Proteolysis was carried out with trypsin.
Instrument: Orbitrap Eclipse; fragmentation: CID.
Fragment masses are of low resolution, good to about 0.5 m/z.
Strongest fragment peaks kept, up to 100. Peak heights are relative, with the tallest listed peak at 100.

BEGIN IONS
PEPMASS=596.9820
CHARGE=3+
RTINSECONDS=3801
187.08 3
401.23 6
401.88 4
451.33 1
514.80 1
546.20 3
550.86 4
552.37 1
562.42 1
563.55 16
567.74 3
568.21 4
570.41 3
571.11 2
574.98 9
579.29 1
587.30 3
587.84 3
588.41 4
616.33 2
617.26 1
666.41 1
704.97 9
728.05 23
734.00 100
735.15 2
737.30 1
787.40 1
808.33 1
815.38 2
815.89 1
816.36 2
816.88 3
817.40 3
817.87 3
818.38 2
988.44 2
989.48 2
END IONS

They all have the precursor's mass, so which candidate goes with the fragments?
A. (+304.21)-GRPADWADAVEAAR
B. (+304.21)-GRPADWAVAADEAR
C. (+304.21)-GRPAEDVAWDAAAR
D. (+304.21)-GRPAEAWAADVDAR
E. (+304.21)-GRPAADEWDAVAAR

A, peptide (+304.21)-GRPADWADAVEAAR.

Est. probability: 99%
Peak labels:
mz,ion
728.05,b11-H2O++
401.23,b5++
401.88,y8++
988.44,y9
616.33,y6